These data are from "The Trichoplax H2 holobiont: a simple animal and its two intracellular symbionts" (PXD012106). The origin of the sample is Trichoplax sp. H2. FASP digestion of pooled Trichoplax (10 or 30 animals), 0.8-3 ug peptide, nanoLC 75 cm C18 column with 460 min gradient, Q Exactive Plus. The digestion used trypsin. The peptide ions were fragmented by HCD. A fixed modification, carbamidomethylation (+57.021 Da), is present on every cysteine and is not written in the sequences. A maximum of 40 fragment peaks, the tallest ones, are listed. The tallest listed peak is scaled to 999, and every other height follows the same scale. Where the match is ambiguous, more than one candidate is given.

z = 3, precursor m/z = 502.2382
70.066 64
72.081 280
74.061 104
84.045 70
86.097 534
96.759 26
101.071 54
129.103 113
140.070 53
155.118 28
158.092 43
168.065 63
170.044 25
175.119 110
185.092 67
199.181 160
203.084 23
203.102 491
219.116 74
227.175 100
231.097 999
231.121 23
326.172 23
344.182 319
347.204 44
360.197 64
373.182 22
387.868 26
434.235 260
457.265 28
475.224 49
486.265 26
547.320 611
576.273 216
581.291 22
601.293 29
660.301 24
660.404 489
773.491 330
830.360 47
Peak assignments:
175.119 y1
360.197 y3
475.224 y4
576.273 y5
373.182 b3
486.265 b4
601.293 b5
830.360 b8
158.092 y1-NH3
72.081 V immonium
74.061 T immonium
86.097 L/I immonium
Call: RTDLDGDGVTDNAR (confidence 0.99)
Molecular formula: C58H97N21O26
Calculated monoisotopic mass: 1503.6914 Da
Mass error: +0.9 ppm
Cleavages seen: 8 of 13
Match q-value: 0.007
Looks chimeric with: TEIIISATR, 2+, precursor 502.29. Ions: b2 231.097, b3 344.182, y3 347.204, y4 434.235, b4 457.265, y5 547.320, y6 660.404, y7 773.491